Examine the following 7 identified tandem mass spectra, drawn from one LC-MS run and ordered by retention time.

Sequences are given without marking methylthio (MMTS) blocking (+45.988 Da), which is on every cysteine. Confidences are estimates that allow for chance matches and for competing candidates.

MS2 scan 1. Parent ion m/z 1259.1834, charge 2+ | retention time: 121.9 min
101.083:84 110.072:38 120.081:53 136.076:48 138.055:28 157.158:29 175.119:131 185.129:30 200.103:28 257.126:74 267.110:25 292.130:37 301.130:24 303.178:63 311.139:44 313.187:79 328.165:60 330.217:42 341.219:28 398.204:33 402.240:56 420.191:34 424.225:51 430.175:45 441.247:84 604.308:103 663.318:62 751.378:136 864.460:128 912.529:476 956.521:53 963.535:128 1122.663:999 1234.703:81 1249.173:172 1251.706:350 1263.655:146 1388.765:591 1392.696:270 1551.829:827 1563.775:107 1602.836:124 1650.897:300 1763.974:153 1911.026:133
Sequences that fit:
1. LAQQYFLVYHEPIPTAQLVQR via the M+3 peak, probability 0.99
Marked peaks:
101.083 84 n/a
110.072 38 H immonium
120.081 53 F immonium
136.076 48 Y immonium
138.055 28 n/a
157.158 29 n/a
175.119 131 y1+
185.129 30 b2+
200.103 28 internal-AQ
257.126 74 internal-QQ
267.110 25 internal-HE
292.130 37 internal-QY
301.130 24 internal-YH
303.178 63 y2+
311.139 44 internal-YF
313.187 79 b3+
328.165 60 internal-AQQ
330.217 42 n/a
341.219 28 internal-QLV
398.204 33 internal-PTAQ
402.240 56 n/a
420.191 34 internal-QQY
424.225 51 b4-NH3+
430.175 45 internal-YHE
441.247 84 b4+
604.308 103 b5+
663.318 62 n/a
751.378 136 b6+
864.460 128 b7+
912.529 476 y8+
956.521 53 n/a
963.535 128 b8+
1122.663 999 y10+
1234.703 81 n/a
1249.173 172 prec-NH3++
1251.706 350 y11+
1263.655 146 b10+
1388.765 591 y12+
1392.696 270 b11+
1551.829 827 y13+
1563.775 107 n/a
1602.836 124 b13+
1650.897 300 y14+
1763.974 153 y15+
1911.026 133 n/a

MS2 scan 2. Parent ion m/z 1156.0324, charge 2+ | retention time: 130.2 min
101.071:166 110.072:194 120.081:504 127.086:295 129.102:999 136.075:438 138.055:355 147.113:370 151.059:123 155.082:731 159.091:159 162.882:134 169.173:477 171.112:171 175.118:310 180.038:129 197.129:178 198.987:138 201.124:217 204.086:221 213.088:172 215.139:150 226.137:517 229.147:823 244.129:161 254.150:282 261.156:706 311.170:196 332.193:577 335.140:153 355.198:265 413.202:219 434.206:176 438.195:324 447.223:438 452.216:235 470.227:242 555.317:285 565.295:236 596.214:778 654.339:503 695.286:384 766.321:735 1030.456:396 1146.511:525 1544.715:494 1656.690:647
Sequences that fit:
1. GPVTDLAYSHDGAFLAVCDANK via the M+1 peak, probability 0.99
Marked peaks:
101.071 166 n/a
110.072 194 H immonium
120.081 504 F immonium
127.086 295 a2+
129.102 999 y1-H2O+
136.075 438 Y immonium
138.055 355 n/a
147.113 370 y1+
151.059 123 n/a
155.082 731 b2+
159.091 159 n/a
162.882 134 n/a
169.173 477 n/a
171.112 171 internal-AV
175.118 310 n/a
180.038 129 n/a
197.129 178 internal-PV
198.987 138 n/a
201.124 217 internal-VT
204.086 221 n/a
213.088 172 n/a
215.139 150 n/a
226.137 517 n/a
229.147 823 n/a
244.129 161 y2-NH3+
254.150 282 b3+
261.156 706 y2+
311.170 196 n/a
332.193 577 y3+
335.140 153 n/a
355.198 265 b4+
413.202 219 internal-PVTD
434.206 176 n/a
438.195 324 n/a
447.223 438 y4+
452.216 235 b5-H2O+
470.227 242 b5+
555.317 285 n/a
565.295 236 b6-H2O+
596.214 778 y5+
654.339 503 b7+
695.286 384 y6+
766.321 735 y7+
1030.456 396 n/a
1146.511 525 prec-H2O++
1544.715 494 b15+
1656.690 647 y15+

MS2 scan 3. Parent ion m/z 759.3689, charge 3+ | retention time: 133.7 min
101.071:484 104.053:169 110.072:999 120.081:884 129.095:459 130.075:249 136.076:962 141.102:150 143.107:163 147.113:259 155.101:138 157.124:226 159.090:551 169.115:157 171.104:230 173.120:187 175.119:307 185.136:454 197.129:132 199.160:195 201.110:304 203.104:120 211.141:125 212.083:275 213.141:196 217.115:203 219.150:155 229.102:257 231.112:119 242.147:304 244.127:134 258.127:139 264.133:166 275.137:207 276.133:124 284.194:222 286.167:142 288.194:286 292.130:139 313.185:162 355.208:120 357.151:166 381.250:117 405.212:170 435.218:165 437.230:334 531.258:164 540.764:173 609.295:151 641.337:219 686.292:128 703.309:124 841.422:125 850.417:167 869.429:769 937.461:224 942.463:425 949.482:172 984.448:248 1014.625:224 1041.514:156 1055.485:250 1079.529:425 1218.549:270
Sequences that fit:
1. NNQFQALLQYADPMSAQHAK via the M+1 peak, probability 0.90
Marked peaks:
101.071 484 Q immonium
104.053 169 M immonium
110.072 999 H immonium
120.081 884 F immonium
129.095 459 n/a
130.075 249 n/a
136.076 962 Y immonium
141.102 150 n/a
143.107 163 n/a
147.113 259 y1+
155.101 138 n/a
157.124 226 n/a
159.090 551 n/a
169.115 157 n/a
171.104 230 n/a
173.120 187 n/a
175.119 307 n/a
185.136 454 n/a
197.129 132 n/a
199.160 195 n/a
201.110 304 n/a
203.104 120 n/a
211.141 125 n/a
212.083 275 n/a
213.141 196 n/a
217.115 203 n/a
219.150 155 n/a
229.102 257 n/a
231.112 119 n/a
242.147 304 n/a
244.127 134 n/a
258.127 139 n/a
264.133 166 n/a
275.137 207 n/a
276.133 124 n/a
284.194 222 n/a
286.167 142 n/a
288.194 286 n/a
292.130 139 n/a
313.185 162 internal-QAL
355.208 120 y3+
357.151 166 b3+
381.250 117 n/a
405.212 170 internal-LQY
435.218 165 y8++
437.230 334 n/a
531.258 164 n/a
540.764 173 n/a
609.295 151 n/a
641.337 219 y6+
686.292 128 b6-NH3+
703.309 124 b6+
841.422 125 n/a
850.417 167 n/a
869.429 769 y8+
937.461 224 n/a
942.463 425 n/a
949.482 172 n/a
984.448 248 y9+
1014.625 224 n/a
1041.514 156 n/a
1055.485 250 y10+
1079.529 425 n/a
1218.549 270 y11+

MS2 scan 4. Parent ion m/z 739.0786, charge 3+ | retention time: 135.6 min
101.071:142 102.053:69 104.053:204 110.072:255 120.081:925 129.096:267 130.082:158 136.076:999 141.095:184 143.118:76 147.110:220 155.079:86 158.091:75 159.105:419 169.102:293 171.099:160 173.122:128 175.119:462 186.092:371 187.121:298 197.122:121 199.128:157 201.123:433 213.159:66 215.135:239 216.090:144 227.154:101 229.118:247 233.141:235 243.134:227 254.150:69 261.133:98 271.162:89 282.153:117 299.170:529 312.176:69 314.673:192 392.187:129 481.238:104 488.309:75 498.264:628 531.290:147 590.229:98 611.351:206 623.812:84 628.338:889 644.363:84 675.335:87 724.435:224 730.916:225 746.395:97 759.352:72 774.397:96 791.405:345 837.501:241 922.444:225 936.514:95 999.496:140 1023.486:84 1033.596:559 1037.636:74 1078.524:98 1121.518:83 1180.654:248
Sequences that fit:
1. APPKDPPDPYVSLLLLPPER via the M+1 peak, probability 0.90
Marked peaks:
101.071 142 n/a
102.053 69 n/a
104.053 204 n/a
110.072 255 n/a
120.081 925 n/a
129.096 267 n/a
130.082 158 n/a
136.076 999 Y immonium
141.095 184 n/a
143.118 76 n/a
147.110 220 n/a
155.079 86 n/a
158.091 75 y1-NH3+
159.105 419 n/a
169.102 293 n/a
171.099 160 n/a
173.122 128 n/a
175.119 462 y1+
186.092 371 n/a
187.121 298 n/a
197.122 121 n/a
199.128 157 n/a
201.123 433 n/a
213.159 66 n/a
215.135 239 n/a
216.090 144 n/a
227.154 101 n/a
229.118 247 n/a
233.141 235 n/a
243.134 227 n/a
254.150 69 n/a
261.133 98 n/a
271.162 89 n/a
282.153 117 n/a
299.170 529 n/a
312.176 69 n/a
314.673 192 n/a
392.187 129 n/a
481.238 104 y4-NH3+
488.309 75 n/a
498.264 628 y4+
531.290 147 n/a
590.229 98 n/a
611.351 206 y5+
623.812 84 b12-H2O++
628.338 889 n/a
644.363 84 n/a
675.335 87 n/a
724.435 224 y6+
730.916 225 n/a
746.395 97 n/a
759.352 72 n/a
774.397 96 n/a
791.405 345 n/a
837.501 241 n/a
922.444 225 n/a
936.514 95 n/a
999.496 140 n/a
1023.486 84 n/a
1033.596 559 n/a
1037.636 74 y9+
1078.524 98 b10+
1121.518 83 n/a
1180.654 248 n/a

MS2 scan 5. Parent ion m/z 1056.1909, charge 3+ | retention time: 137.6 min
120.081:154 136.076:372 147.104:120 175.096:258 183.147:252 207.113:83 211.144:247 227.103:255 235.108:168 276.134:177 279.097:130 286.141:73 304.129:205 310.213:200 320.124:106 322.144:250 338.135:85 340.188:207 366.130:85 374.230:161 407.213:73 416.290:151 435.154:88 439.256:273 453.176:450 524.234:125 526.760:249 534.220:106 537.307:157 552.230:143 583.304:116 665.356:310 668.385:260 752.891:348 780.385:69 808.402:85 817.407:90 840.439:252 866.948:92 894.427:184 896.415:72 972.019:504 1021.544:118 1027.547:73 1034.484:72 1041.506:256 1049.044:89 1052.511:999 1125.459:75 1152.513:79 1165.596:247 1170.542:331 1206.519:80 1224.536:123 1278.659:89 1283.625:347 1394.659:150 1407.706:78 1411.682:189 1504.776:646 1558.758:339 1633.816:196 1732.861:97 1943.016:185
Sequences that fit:
1. YASICQQN(deam)GIVPIVEPEILPDGDHDLKR, probability 0.95
Marked peaks:
120.081 154 n/a
136.076 372 Y immonium
147.104 120 n/a
175.096 258 n/a
183.147 252 internal-PI-CO
207.113 83 a2+
211.144 247 internal-PI
227.103 255 internal-EP
235.108 168 b2+
276.134 177 n/a
279.097 130 n/a
286.141 73 internal-N(deam)GI
304.129 205 b3-H2O+
310.213 200 internal-IVP
320.124 106 n/a
322.144 250 b3+
338.135 85 n/a
340.188 207 internal-PEI
366.130 85 n/a
374.230 161 n/a
407.213 73 n/a
416.290 151 y3+
435.154 88 n/a
439.256 273 internal-PIVE
453.176 450 n/a
524.234 125 n/a
526.760 249 y9++
534.220 106 n/a
537.307 157 n/a
552.230 143 n/a
583.304 116 y10++
665.356 310 n/a
668.385 260 y5+
752.891 348 y13++
780.385 69 n/a
808.402 85 y14-H2O++
817.407 90 y14++
840.439 252 y7+
866.948 92 y15++
894.427 184 n/a
896.415 72 n/a
972.019 504 y17++
1021.544 118 y18++
1027.547 73 n/a
1034.484 72 y9-H2O+
1041.506 256 n/a
1049.044 89 n/a
1052.511 999 y9+
1125.459 75 b10+
1152.513 79 n/a
1165.596 247 y10+
1170.542 331 n/a
1206.519 80 b11-H2O+
1224.536 123 b11+
1278.659 89 y11+
1283.625 347 n/a
1394.659 150 n/a
1407.706 78 y12+
1411.682 189 n/a
1504.776 646 y13+
1558.758 339 n/a
1633.816 196 y14+
1732.861 97 y15+
1943.016 185 y17+

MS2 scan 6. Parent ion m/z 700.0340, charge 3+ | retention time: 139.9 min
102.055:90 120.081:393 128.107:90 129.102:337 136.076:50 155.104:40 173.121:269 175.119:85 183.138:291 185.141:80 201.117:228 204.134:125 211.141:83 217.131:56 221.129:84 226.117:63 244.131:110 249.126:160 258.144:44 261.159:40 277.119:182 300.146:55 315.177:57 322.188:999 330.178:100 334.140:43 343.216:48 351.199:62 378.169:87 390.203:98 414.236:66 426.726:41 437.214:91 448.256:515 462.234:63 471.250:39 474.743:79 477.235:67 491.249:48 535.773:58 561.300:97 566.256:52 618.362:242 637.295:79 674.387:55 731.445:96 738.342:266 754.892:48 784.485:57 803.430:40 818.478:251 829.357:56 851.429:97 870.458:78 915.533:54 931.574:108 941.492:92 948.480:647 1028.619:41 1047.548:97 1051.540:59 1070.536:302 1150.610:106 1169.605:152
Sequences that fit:
1. VTFELFADKVPITAEN(deam)FR, probability 0.99
Marked peaks:
102.055 90 E immonium
120.081 393 F immonium
128.107 90 n/a
129.102 337 n/a
136.076 50 n/a
155.104 40 n/a
173.121 269 n/a
175.119 85 y1+
183.138 291 n/a
185.141 80 n/a
201.117 228 n/a
204.134 125 n/a
211.141 83 n/a
217.131 56 n/a
221.129 84 n/a
226.117 63 n/a
244.131 110 n/a
249.126 160 n/a
258.144 44 n/a
261.159 40 n/a
277.119 182 n/a
300.146 55 n/a
315.177 57 n/a
322.188 999 y2+
330.178 100 b3-H2O+
334.140 43 internal-FAD
343.216 48 n/a
351.199 62 n/a
378.169 87 internal-TFE
390.203 98 internal-FEL
414.236 66 internal-ADKV
426.726 41 n/a
437.214 91 y3+
448.256 515 n/a
462.234 63 internal-FADK
471.250 39 n/a
474.743 79 y8++
477.235 67 b4+
491.249 48 internal-TFEL
535.773 58 n/a
561.300 97 n/a
566.256 52 y4+
618.362 242 n/a
637.295 79 y5+
674.387 55 n/a
731.445 96 n/a
738.342 266 y6+
754.892 48 y13++
784.485 57 n/a
803.430 40 n/a
818.478 251 n/a
829.357 56 n/a
851.429 97 y7+
870.458 78 n/a
915.533 54 n/a
931.574 108 n/a
941.492 92 n/a
948.480 647 y8+
1028.619 41 n/a
1047.548 97 y9+
1051.540 59 b9+
1070.536 302 n/a
1150.610 106 b10+
1169.605 152 n/a

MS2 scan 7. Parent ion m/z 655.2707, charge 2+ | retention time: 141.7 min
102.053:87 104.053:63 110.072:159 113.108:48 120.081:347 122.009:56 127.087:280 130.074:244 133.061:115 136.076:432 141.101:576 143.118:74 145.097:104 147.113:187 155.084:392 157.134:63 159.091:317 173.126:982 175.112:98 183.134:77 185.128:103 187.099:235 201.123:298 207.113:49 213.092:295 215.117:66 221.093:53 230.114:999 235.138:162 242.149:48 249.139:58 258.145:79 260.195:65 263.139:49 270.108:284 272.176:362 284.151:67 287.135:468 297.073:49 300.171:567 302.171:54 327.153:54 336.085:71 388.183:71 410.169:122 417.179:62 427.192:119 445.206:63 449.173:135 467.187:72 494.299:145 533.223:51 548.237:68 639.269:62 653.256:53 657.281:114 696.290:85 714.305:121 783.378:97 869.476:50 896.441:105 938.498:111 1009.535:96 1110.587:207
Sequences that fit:
1. IWCFGPDGTGPN, probability 0.99
Marked peaks:
102.053 87 n/a
104.053 63 n/a
110.072 159 n/a
113.108 48 n/a
120.081 347 F immonium
122.009 56 n/a
127.087 280 n/a
130.074 244 n/a
133.061 115 y1+
136.076 432 n/a
141.101 576 n/a
143.118 74 n/a
145.097 104 n/a
147.113 187 n/a
155.084 392 n/a
157.134 63 n/a
159.091 317 W immonium
173.126 982 n/a
175.112 98 n/a
183.134 77 n/a
185.128 103 n/a
187.099 235 n/a
201.123 298 n/a
207.113 49 n/a
213.092 295 n/a
215.117 66 n/a
221.093 53 n/a
230.114 999 y2+
235.138 162 n/a
242.149 48 n/a
249.139 58 n/a
258.145 79 n/a
260.195 65 n/a
263.139 49 n/a
270.108 284 y3-NH3+
272.176 362 a2+
284.151 67 n/a
287.135 468 y3+
297.073 49 n/a
300.171 567 b2+
302.171 54 n/a
327.153 54 n/a
336.085 71 n/a
388.183 71 y4+
410.169 122 n/a
417.179 62 internal-FGPD
427.192 119 y5-H2O+
445.206 63 y5+
449.173 135 b3+
467.187 72 n/a
494.299 145 n/a
533.223 51 n/a
548.237 68 n/a
639.269 62 y7-H2O+
653.256 53 b5+
657.281 114 y7+
696.290 85 y8-H2O+
714.305 121 y8+
783.378 97 n/a
869.476 50 n/a
896.441 105 n/a
938.498 111 n/a
1009.535 96 n/a
1110.587 207 n/a

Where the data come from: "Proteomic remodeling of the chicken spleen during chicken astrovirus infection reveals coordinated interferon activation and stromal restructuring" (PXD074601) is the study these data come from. Sample source (organism): Gallus gallus. Recorded for this sample: strain: specific-pathogen-free White Leghorn; material: spleen; time: 4 days post-infection. Proteolytic enzyme: trypsin. Spectra were acquired on Q Exactive.